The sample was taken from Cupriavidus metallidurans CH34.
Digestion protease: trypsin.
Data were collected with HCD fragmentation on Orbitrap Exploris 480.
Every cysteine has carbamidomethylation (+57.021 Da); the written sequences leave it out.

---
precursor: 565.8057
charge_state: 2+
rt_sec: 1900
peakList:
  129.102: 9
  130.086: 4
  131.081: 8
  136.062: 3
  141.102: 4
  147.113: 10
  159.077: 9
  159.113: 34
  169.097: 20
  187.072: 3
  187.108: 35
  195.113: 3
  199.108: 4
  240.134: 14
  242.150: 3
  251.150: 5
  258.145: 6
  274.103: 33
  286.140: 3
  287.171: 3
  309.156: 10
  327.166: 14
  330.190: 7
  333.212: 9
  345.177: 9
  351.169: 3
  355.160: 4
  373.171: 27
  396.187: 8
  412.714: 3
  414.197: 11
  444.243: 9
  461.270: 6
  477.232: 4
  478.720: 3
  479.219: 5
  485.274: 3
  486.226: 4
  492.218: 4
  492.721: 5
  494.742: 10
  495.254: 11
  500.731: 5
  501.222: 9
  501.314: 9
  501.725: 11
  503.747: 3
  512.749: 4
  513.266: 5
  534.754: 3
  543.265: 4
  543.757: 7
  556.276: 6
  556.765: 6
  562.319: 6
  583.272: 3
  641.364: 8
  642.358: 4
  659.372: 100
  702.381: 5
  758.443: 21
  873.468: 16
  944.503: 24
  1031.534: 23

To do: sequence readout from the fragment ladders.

Precursor m/z 565.8057, charge 2+, neutral mass 1129.597 Da.

Stepping through the y ions from the C-terminus, beginning from water plus a proton (19.018):
y1 147.113: +128.095 = K
y(n) 333.212: +186.099 = a gap (could be W, or S + V, in either order)
y(n) 461.270: +128.058 = Q
y(n) 562.319: +101.049 = T
y(n) 659.372: +97.053 = P
y(n) 758.443: +99.071 = V
y(n) 873.468: +115.025 = D
y(n) 944.503: +71.035 = A
y(n) 1031.534: +87.031 = S
MH+ minus the last y ion: 99.07 = V

b ladder (N-terminus first), start = proton (1.007):
b2 187.108: +186.101 = a gap (could be S + V, in either order)
b3 258.145: +71.037 = A
b4 373.171: +115.026 = D

Sequence with mass gaps: VSADVPTQ[186.099]K.

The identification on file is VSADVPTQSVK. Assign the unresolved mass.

186.099 = SV (calculated 186.100)
The whole peptide comes to 1129.598 Da, against 1129.597 measured.

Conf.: 99%
Labelled peaks: 659.372 -> y6, 187.108 -> b2, 159.113 -> a2, 274.103 -> SAD internal, 373.171 -> b4, 944.503 -> y9, 1031.534 -> y10, 758.443 -> y7, 169.097 -> b2-H2O, 873.468 -> y8, 327.166 -> PTQ internal, 240.134 -> b3-H2O, 414.197 -> PTQS internal, 309.156 -> PTQ-H2O internal, 147.113 -> y1, 159.077 -> SA internal, 444.243 -> y4-NH3, 129.102 -> y1-H2O, 345.177 -> a4, 333.212 -> y3, 641.364 -> y6-H2O, 131.081 -> SA-CO internal, 330.190 -> y6(2+), 562.319 -> y5, 461.270 -> y4, 258.145 -> b3, 513.266 -> PTQSV internal, 355.160 -> b4-H2O, 130.086 -> y1-NH3, 199.108 -> PT internal, 286.140 -> ADV internal, 187.072 -> AD internal